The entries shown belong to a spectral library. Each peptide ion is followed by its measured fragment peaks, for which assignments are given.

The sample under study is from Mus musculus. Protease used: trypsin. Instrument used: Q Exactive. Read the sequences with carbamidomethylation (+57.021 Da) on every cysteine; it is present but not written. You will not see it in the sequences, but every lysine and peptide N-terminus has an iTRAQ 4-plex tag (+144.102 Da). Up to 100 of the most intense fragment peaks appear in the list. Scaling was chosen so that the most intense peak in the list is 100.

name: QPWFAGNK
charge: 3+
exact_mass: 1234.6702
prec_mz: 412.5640
mz_array: [104.053,110.071,112.087,120.081,129.066,130.065,133.061,136.076,138.091,143.103,143.109,145.108,145.114,155.118,158.092,159.092,163.117,163.124,172.108,175.119,183.113,187.087,188.151,191.118,215.114,216.146,226.074,228.052,228.182,232.112,232.140,244.112,245.173,246.193,250.101,252.171,256.144,258.194,264.656,267.117,273.168,278.654,279.080,280.181,284.139,287.220,288.203,289.133,289.211,291.215,301.200,304.162,310.176,314.182,315.215,321.155,331.209,344.205,348.237,350.701,357.153,357.227,370.222,387.248,388.231,390.282,404.209,404.299,405.258,409.219,427.242,430.278,434.289,438.282,444.263,445.253,447.251,461.285,462.281,475.246,496.288,508.290,513.317,516.292,528.305,533.317,541.309,556.301,573.301,574.311,593.342,610.367,680.402,681.383,682.410,703.371,757.435,802.528,856.503,927.542]
intensity_array: [5,21,4,100,3,20,4,30,6,4,4,40,8,4,17,29,71,21,4,41,6,5,10,4,15,27,5,6,8,20,13,21,12,4,5,7,9,4,35,5,65,4,4,4,9,10,5,4,4,60,5,4,5,10,39,4,27,22,5,9,7,7,4,6,12,4,5,5,19,8,8,4,14,4,5,6,5,4,71,13,7,5,4,4,12,22,21,17,4,4,4,34,4,7,4,5,5,7,10,20]
assignment: [null,null,null,"imm(F)",null,null,null,null,null,null,null,"intact tag",null,null,null,"imm(W)",null,null,null,null,null,null,null,null,null,null,null,null,null,null,null,null,"a1",null,null,null,null,null,null,null,"b1",null,null,null,null,null,null,null,null,"y1",null,null,null,null,null,null,null,null,null,null,null,null,"b2","y2-H2O","y2-NH3",null,null,null,"y2",null,null,null,null,null,null,"y3-NH3",null,null,"y3",null,null,null,null,"y4-NH3","a3","y4",null,"b3",null,null,null,null,null,null,null,"b4",null,null,null,null]
Certainty: confident

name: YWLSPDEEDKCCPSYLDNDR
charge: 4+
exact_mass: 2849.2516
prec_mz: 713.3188
mz_array: [102.055,110.071,119.049,120.081,133.043,136.076,145.108,145.114,157.097,158.093,159.092,163.118,167.081,175.119,178.064,185.092,198.128,201.123,213.087,228.182,245.077,249.159,258.192,259.152,273.119,280.178,290.147,290.174,291.215,300.118,301.199,308.173,342.129,348.237,362.252,372.236,373.212,387.162,387.236,388.233,388.266,404.188,404.298,421.255,466.258,486.277,486.306,494.252,502.187,508.288,516.288,517.272,519.216,565.269,572.352,579.341,583.330,600.348,607.336,615.271,632.300,646.317,664.355,666.370,675.360,676.358,680.293,685.438,688.363,694.370,759.337,760.341,761.345,776.384,778.348,786.359,789.439,790.451,795.363,809.336,843.869,858.398,864.381,882.394,890.907,891.495,892.381,906.446,927.419,938.395,961.437,979.447,1018.426,1087.442,1139.478,1150.458,1180.527,1280.704,1281.567,1299.500]
intensity_array: [13,22,6,11,24,79,58,10,14,12,9,9,11,91,8,28,8,6,44,17,6,8,8,7,9,13,8,10,49,8,6,78,15,17,6,6,6,17,16,9,9,92,21,7,7,15,17,64,11,7,6,7,74,11,8,23,7,100,68,8,89,8,6,7,9,75,11,6,7,51,6,6,7,7,10,16,8,10,75,9,7,11,8,42,6,7,6,14,7,8,12,54,6,7,7,9,12,8,6,6]
assignment: ["imm(E)",null,null,null,"imm(C(cam))","imm(Y)","intact tag",null,"internal SP-CO","y1-NH3","imm(W)",null,"internal SP-H2O","y1",null,"internal SP",null,"internal LS","internal PD",null,"internal DE",null,null,null,"y2-NH3","a1","y2",null,null,"internal SPD",null,"b1","internal PDE",null,null,null,null,"y3-NH3",null,"internal DK",null,"y3",null,null,"a2",null,null,"b2","y4-NH3",null,null,"internal EDK","y4",null,null,"a3",null,null,"b3","y5-NH3","y5","internal EEDK",null,"a4",null,"b4-H2O",null,null,null,"b4",null,null,null,"b10 2+",null,"y11 2+",null,null,"y6",null,"y12 2+","internal PDEEDK","y7-H2O","y7",null,null,null,"b6",null,null,"y8-H2O","y8",null,null,"y9",null,null,null,null,"y10"]
Certainty: confident

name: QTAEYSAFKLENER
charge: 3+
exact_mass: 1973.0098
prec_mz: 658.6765
mz_array: [102.055,110.071,120.081,136.076,140.071,145.098,145.109,158.092,162.136,163.118,173.092,175.119,184.108,185.092,201.087,212.103,228.183,230.114,230.198,238.118,245.173,258.193,273.168,283.140,291.215,301.199,302.135,304.161,331.174,359.240,371.277,374.215,401.180,401.225,402.248,412.182,416.262,418.204,430.242,445.253,466.767,470.346,474.304,529.312,540.302,546.303,547.248,557.269,574.296,575.821,578.343,601.367,619.336,630.359,640.342,642.396,643.853,649.342,652.674,653.004,660.331,700.868,716.323,737.360,741.408,756.385,765.389,800.909,806.379,815.392,817.443,824.392,836.434,851.433,866.456,877.415,895.423,897.946,898.447,906.455,906.952,915.459,930.456,932.530,935.495,1042.519,1079.598,1093.563,1150.632,1171.583,1172.582,1237.666,1256.624,1400.730,1529.771,1557.746,1600.804,1668.806,1685.815,1686.814]
intensity_array: [5,8,11,28,5,11,100,8,14,5,11,73,5,7,10,8,12,10,12,5,22,29,54,6,16,9,9,7,7,6,14,12,9,9,19,6,5,29,28,16,12,11,5,26,19,7,23,5,43,14,5,7,25,6,7,8,6,5,9,28,38,29,8,16,5,8,12,19,15,6,7,9,5,37,13,8,5,6,9,16,44,38,7,24,6,7,24,8,20,13,21,27,7,15,7,8,6,6,5,6]
assignment: ["imm(E)",null,"imm(F)","imm(Y)",null,"internal TA-CO","intact tag","y1-NH3",null,null,"internal TA","y1",null,null,"internal AE",null,null,null,null,null,"a1",null,"b1",null,null,null,"internal TAE","y2",null,null,null,"b2","y3-NH3",null,null,null,null,"y3",null,"b3","y6 2+",null,null,null,"y7 2+","a4","y4","b4-NH3","b4","y8 2+","internal SAFK",null,"y9 2+",null,null,null,null,"b9-NH3 2+","precursor-H2O 3+","precursor-NH3 3+","y5","y10 2+",null,"b5",null,"y11-H2O 2+","y11 2+","y12 2+","b6-H2O",null,null,"b6",null,"y13 2+",null,"b7-H2O","b7",null,null,null,null,null,null,"y6",null,null,"y7",null,"y8",null,null,"y9",null,"y10","y11",null,"y12",null,null,null]
Certainty: confident

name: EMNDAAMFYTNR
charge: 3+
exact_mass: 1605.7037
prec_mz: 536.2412
mz_array: [101.071,102.055,104.053,110.071,120.081,133.061,136.076,141.102,145.108,149.045,158.093,167.055,169.097,173.128,175.119,177.102,207.125,209.156,216.098,227.066,232.658,235.119,243.109,244.093,246.156,246.657,251.121,258.192,262.151,270.145,272.135,274.152,274.677,281.051,283.145,289.162,291.215,292.143,299.061,342.211,344.976,356.208,359.028,371.278,373.183,378.247,390.209,400.267,405.192,406.244,406.733,415.036,416.263,418.206,420.730,444.258,463.263,471.254,472.326,473.285,485.251,491.331,492.304,500.321,505.257,519.236,544.787,553.273,558.786,576.347,579.326,607.321,618.341,629.363,632.257,633.260,634.262,638.400,663.383,664.341,700.341,705.300,712.401,730.413,746.400,762.318,776.337,783.416,811.411,817.439,826.322,826.442,828.438,831.383,840.452,844.453,902.420,914.486,939.476,969.495]
intensity_array: [8,6,15,14,99,23,32,6,23,13,7,5,5,12,28,7,7,9,7,14,7,7,13,13,8,9,12,17,8,5,9,12,6,18,10,6,68,6,64,24,8,13,6,7,9,44,28,7,9,7,11,23,9,9,29,30,52,6,13,5,31,21,15,17,9,17,5,58,9,20,7,18,10,27,5,7,100,11,27,75,57,52,20,12,11,5,53,25,14,8,7,9,7,23,7,26,11,14,7,11]
assignment: [null,"imm(E)","imm(M)",null,"imm(F)",null,"imm(Y)",null,"intact tag",null,"y1-NH3",null,null,null,"y1",null,null,null,null,null,null,null,null,null,"a1",null,null,null,null,null,"y2-NH3","b1",null,null,null,"y2",null,null,null,null,null,null,null,null,"y3-NH3",null,"y3",null,"b2",null,null,null,null,null,null,null,null,null,null,null,null,null,null,null,null,"b3",null,"y4",null,null,null,null,null,null,null,null,"b4",null,null,null,"y5","b5",null,null,null,null,"b6",null,null,null,null,null,null,"y6",null,null,"y7",null,null,null]
Certainty: confident